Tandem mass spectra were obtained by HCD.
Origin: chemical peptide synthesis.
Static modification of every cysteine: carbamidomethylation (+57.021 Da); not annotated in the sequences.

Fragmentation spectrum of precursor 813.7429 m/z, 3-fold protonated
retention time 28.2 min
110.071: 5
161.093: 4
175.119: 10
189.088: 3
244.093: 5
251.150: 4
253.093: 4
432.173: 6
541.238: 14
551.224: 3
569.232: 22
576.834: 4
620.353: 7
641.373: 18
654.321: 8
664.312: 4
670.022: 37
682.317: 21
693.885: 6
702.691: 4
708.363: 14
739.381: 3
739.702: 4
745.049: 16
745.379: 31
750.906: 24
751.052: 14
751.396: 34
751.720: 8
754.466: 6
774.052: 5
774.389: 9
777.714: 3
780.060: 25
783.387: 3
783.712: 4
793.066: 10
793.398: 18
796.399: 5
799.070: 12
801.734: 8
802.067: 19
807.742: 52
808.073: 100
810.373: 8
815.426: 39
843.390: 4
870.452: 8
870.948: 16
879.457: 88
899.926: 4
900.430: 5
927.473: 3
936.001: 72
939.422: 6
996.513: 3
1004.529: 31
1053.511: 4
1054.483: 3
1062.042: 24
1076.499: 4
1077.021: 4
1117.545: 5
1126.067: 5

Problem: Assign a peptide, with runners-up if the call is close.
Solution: {"TSQDHLQENFSNQRIPAQGIR": "confident"}

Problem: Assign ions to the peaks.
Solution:
m/z 110.071: immonium H
m/z 161.093: a2
m/z 175.119: y1
m/z 189.088: b2
m/z 244.093: int(QD)
m/z 251.150: int(HL)
m/z 253.093: int(DH)
m/z 432.173: b4
m/z 541.238: a5
m/z 551.224: b5-H2O
m/z 569.232: b5
m/z 576.834: y10^2+
m/z 620.353: y11^2+
m/z 641.373: y6
m/z 654.321: a6
m/z 664.312: b6-H2O
m/z 682.317: b6
m/z 693.885: y12^2+
m/z 708.363: y18^3+
m/z 750.906: y13^2+
m/z 751.052: y19^3+
m/z 780.060: y20^3+
m/z 807.742: p-H2O^3+
m/z 808.073: p-NH3^3+
m/z 810.373: b7
m/z 815.426: y14^2+
m/z 843.390: b14^2+
m/z 870.452: y15-H2O^2+
m/z 870.948: y15-NH3^2+
m/z 879.457: y15^2+
m/z 899.926: b15^2+
m/z 900.430: b15^2+ M+1
m/z 936.001: y16^2+
m/z 939.422: b8
m/z 1004.529: y17^2+
m/z 1062.042: y18^2+
m/z 1126.067: y19^2+